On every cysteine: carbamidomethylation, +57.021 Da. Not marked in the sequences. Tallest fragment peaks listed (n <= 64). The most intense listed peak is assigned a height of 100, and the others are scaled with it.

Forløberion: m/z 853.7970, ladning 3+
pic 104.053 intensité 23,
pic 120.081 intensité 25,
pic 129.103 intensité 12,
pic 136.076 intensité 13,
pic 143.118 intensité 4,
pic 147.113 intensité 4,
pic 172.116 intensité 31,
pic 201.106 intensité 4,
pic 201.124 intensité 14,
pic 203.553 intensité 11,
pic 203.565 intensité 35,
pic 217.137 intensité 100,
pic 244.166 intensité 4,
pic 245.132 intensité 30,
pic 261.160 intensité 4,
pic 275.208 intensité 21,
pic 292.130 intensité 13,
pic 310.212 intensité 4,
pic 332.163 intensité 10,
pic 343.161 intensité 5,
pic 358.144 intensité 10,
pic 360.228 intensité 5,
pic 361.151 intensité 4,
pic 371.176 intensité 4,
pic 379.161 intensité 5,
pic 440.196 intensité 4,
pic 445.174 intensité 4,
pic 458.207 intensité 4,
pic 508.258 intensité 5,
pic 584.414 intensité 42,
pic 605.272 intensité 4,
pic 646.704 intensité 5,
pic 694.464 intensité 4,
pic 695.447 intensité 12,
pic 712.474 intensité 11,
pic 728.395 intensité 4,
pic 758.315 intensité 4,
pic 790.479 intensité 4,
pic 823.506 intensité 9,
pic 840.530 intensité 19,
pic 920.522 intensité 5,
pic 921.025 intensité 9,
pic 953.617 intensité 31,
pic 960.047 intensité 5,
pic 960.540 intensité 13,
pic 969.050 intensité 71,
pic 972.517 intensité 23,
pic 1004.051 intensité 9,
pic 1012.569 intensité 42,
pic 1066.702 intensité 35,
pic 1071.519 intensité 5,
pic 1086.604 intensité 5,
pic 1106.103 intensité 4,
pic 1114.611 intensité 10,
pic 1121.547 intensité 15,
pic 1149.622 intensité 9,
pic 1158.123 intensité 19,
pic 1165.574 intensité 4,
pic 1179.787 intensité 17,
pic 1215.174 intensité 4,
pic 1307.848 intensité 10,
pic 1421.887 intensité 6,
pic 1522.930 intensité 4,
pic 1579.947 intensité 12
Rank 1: MLSGFSPMEGTNQLLLQQPLVKK
Estimated probability: 0.99
Other candidates: none
Molecular formula: C114H191N29O33S2
Calculated mass: 2558.3601 Da
Bonds covered: 17 of 22
Organism: Homo sapiens
Observed mass: 2558.369 Da
Labelled peaks:
- y1 +K, 147.11
- y2 +K, 275.21
- y5 +PLV, 584.41
- y6 +Q, 712.47
- y7 +Q, 840.53
- y8 +L, 953.62
- y9 +L, 1066.70
- y10 +L, 1179.79
- y11 +Q, 1307.85
- y12 +N, 1421.89
- y13 +T, 1522.93
- y14 +G, 1579.95
- y14²⁺, 790.48
- y16²⁺ +ME, 920.52
- y17²⁺ +P, 969.05
- y18²⁺ +S, 1012.57
- y20²⁺ +GF, 1114.61
- y21²⁺ +S, 1158.12
- b2 +ML, 245.13
- b3 +S, 332.16
- y1-H2O, 129.10
- y6-NH3, 695.45
- y7-NH3, 823.51
- y17-H2O²⁺, 960.05
- y17-NH3²⁺, 960.54
- y18-NH3²⁺, 1004.05
- y20-NH3²⁺, 1106.10
- y21-NH3²⁺, 1149.62
- b4-H2O, 371.18
- b6-H2O, 605.27
- a2, 217.14
- LS internal, 201.12
- SGF internal, 292.13
- PLV internal, 310.21
- PME internal, 358.14
- SGFS internal, 379.16
- SPME internal, 445.17
- immonium M, 104.05
- immonium F, 120.08
- y16²⁺ isotope, 921.03

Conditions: The sample comes from Homo sapiens. Recorded for this sample: material: saliva; clinical group: healthy. Protease for the digest: trypsin. Fragmentation | HCD.